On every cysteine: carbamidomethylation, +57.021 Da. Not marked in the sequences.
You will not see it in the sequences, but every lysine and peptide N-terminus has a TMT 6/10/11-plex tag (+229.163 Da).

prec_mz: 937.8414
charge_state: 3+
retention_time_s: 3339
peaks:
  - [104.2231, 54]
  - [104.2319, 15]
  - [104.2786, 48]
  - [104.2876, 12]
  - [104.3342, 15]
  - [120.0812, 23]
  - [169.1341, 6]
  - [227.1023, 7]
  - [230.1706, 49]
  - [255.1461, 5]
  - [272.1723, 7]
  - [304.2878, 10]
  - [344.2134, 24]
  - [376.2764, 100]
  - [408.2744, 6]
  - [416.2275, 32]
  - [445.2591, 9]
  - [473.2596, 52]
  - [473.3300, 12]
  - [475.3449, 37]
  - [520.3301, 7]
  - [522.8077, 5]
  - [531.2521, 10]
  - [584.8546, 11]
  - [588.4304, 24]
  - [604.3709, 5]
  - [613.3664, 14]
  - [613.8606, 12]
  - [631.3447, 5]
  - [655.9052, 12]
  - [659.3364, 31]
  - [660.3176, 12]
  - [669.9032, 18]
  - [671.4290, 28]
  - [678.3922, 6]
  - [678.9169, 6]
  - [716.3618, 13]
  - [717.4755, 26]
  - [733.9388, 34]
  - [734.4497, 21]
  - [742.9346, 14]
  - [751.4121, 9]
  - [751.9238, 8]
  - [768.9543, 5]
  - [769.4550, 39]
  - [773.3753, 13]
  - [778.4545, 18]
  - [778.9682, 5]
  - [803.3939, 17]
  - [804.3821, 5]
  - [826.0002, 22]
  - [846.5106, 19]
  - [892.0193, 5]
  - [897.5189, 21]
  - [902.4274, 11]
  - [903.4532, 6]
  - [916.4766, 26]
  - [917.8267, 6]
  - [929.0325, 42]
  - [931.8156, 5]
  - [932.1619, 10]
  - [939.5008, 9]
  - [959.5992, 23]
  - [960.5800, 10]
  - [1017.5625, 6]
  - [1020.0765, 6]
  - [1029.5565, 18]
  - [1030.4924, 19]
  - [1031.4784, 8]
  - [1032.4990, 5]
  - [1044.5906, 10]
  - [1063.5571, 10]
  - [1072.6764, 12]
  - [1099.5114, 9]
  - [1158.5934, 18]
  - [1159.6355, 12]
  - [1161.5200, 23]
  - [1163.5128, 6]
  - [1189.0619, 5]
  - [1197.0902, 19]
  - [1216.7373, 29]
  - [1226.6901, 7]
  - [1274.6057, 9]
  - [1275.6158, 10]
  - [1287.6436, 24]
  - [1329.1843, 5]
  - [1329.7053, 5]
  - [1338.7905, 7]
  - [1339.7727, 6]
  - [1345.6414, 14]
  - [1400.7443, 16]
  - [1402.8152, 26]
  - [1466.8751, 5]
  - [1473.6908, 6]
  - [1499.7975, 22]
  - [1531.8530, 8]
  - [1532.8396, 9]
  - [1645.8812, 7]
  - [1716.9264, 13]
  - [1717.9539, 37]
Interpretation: LKDLE(-h2o)EGIQALMQELEDGSPR
Assignment confidence: moderate, 70%
Other candidates: LKDLEE(-h2o)GIQALMQELEDGSPR, very weak, 10%; LKD(-h2o)LEEGIQALMQELEDGSPR, very weak, 5%
The site of the modification is ambiguous.
Protein's organism: Rattus norvegicus
Neutral mass: 2810.502 Da
Fragment assignments, taking the likeliest candidate:
230.1706 → cleaved tag
255.1461 → y2-NH3
272.1723 → y2
408.2744 → b3^2+
416.2275 → y4
520.3301 → b5^2+
531.2521 → y5
584.8546 → b6^2+
613.3664 → b7^2+
669.9032 → b8^2+
733.9388 → b9^2+
769.4550 → b10^2+
773.3753 → y7
826.0002 → b11^2+
902.4274 → y8
932.1619 → prec-NH3^3+
1020.0765 → b14^2+
1030.4924 → y9
1161.5200 → y10
1274.6057 → y11
1275.6158 → y11 iso1
1338.7905 → b8
1345.6414 → y12
1466.8751 → b9
1473.6908 → y13

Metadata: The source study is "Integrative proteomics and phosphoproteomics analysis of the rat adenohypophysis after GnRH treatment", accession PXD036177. The material is from Rattus norvegicus. Peptides were generated by digestion with trypsin. Acquired on Q Exactive HF with HCD.